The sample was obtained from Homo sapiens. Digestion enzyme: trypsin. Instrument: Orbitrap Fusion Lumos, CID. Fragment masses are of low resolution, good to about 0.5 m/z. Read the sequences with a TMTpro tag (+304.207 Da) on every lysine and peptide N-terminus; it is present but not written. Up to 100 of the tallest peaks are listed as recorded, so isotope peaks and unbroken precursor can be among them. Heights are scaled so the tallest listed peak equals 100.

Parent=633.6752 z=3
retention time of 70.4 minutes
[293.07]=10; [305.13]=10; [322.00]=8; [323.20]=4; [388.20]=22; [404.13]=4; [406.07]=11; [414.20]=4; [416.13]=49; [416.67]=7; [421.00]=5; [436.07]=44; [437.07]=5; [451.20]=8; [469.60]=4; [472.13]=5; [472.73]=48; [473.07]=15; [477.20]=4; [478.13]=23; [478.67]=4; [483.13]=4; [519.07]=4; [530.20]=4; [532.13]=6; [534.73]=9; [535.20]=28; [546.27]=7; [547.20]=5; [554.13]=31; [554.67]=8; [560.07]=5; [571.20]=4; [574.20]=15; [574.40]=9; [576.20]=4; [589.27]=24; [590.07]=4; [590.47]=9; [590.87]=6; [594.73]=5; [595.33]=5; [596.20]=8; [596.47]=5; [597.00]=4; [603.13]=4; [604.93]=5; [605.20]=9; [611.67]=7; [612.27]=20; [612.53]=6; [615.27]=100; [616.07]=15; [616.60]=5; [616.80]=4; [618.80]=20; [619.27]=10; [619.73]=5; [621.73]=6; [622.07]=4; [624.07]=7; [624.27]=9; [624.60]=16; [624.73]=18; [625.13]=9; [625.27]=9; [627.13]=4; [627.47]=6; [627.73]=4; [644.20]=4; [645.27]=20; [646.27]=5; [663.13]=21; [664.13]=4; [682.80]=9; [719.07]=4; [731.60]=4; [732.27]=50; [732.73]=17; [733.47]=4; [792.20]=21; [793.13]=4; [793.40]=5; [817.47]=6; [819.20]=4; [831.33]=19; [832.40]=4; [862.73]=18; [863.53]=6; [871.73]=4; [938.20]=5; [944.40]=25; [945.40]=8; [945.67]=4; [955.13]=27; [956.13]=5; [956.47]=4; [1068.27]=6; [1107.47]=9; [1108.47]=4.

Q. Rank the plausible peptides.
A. IQVWLYEQVNM(ox)R [0.99]

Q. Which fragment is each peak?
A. b9 2+ = 732.27 | b4 2+ = 416.13 | b5 2+ = 472.73 | y3 = 436.07 | b6 2+ = 554.13 | y4 = 535.20 | y7 = 955.13 | b5 = 944.40 | y7 2+ = 478.13 | y6 = 792.20 | y5 = 663.13 | b3 = 645.27 | b7 2+ or y9-H2O 2+ = 618.80 | b4 = 831.33 | b11 2+ = 862.73 | y8 2+ = 534.73 | b6 = 1107.47 | b8 2+ = 682.80 | y2 = 322.00 | b5 13C = 945.40 | b2 = 546.27 | y8 = 1068.27 | y3 13C = 437.07 | b3 13C = 646.27 | y7 13C = 956.13 | y5 13C = 664.13 | b4 13C = 832.40 | b6 13C = 1108.47 | y6 13C = 793.13

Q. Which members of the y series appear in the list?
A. y2, y3, y4, y5, y6, y7 and y8.

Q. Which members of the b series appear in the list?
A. b2, b3, b4, b5, b6, b8, b9 and b11.